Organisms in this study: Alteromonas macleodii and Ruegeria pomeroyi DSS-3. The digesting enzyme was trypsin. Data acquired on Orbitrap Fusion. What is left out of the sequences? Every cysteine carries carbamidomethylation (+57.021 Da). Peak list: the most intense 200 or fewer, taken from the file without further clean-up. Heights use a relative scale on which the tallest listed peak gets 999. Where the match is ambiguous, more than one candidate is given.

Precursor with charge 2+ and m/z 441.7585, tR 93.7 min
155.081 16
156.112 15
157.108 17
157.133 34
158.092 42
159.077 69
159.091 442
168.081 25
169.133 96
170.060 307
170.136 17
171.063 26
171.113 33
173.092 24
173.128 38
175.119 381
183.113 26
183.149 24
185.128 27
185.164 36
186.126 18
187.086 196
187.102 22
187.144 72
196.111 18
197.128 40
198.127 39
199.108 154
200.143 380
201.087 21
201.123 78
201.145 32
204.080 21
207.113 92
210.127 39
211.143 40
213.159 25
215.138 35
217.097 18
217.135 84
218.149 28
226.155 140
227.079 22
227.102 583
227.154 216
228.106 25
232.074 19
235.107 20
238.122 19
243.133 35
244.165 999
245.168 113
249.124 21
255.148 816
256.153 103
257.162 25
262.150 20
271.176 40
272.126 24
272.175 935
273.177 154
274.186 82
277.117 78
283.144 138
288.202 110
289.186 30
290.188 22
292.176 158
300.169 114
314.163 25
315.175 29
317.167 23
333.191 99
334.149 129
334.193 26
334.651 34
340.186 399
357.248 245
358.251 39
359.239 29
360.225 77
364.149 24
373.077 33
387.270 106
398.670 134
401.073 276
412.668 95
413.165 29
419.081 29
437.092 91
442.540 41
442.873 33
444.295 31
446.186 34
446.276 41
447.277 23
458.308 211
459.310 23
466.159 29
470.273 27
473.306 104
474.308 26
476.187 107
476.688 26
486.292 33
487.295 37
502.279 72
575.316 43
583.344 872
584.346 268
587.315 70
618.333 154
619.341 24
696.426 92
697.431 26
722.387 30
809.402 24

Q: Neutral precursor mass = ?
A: The calculation (m/z − 1.00728) × 2 returns 881.502 Da.

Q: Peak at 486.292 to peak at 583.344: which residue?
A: That is a gap of 97.052, so it matches proline (P) (residue mass 97.053).

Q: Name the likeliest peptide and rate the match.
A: WLPELPK (99%)

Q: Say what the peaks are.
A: [(244.165, "y2"), (357.248, "y3"), (486.292, "y4"), (583.344, "y5"), (292.176, "y5++"), (696.426, "y6"), (300.169, "b2"), (226.155, "y2-H2O"), (272.175, "a2"), (340.186, "internal LPE"), (159.091, "imm W"), (245.168, "y2 13C"), (273.177, "a2 13C"), (358.251, "y3 13C"), (584.346, "y5 13C"), (697.431, "y6 13C")]

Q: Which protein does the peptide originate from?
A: AMP-binding enzyme (SPO1014, Q5LUN9, Ruegeria pomeroyi), residues 477 to 483.

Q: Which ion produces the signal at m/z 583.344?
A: Ion y5 is the peak at m/z 583.344: the last 5 residues (PELPK), charge 1+.